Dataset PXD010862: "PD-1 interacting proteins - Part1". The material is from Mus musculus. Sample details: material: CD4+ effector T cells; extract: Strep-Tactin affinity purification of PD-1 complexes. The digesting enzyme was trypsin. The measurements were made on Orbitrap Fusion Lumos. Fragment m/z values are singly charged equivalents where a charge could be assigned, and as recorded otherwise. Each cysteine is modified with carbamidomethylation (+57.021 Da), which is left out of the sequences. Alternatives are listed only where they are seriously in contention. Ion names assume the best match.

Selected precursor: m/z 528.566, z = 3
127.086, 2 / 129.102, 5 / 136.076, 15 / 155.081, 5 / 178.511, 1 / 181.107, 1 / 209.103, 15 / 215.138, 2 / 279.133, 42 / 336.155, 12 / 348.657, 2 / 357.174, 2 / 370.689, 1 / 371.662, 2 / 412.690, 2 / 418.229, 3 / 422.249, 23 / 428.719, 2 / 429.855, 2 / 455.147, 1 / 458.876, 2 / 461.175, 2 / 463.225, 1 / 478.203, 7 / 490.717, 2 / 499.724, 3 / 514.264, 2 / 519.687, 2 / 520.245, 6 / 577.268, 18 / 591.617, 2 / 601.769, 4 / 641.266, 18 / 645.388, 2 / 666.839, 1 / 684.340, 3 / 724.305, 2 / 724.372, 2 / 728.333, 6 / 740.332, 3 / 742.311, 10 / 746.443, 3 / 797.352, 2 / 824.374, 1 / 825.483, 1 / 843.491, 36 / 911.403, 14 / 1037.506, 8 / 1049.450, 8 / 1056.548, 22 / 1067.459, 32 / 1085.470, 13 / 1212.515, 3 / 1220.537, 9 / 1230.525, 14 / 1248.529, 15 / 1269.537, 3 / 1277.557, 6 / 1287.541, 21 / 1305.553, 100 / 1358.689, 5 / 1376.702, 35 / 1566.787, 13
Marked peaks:
279.133,y2
336.155,y3
348.657,b8^2+
824.374,b9
412.690,b9^2+
911.403,b10
499.724,b11^2+
1085.470,b12
1248.529,b13
1305.553,b14
490.717,b11-H2O^2+
1067.459,b12-H2O
1230.525,b13-H2O
1287.541,b14-H2O
1220.537,a13
1277.557,a14
127.086,GP-CO internal
155.081,GP internal
136.076,Y immonium
Rank 1: GRHGSGSGQSSSYGPY, 0.90
Mods: none
Molecular formula: C65H94N22O25
Monoisotopic mass: 1582.6760 Da
Explained intensity: 51%
Bonds covered: 7 of 15
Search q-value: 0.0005
Taxon: Homo sapiens
Specificity: one end was not made by the enzyme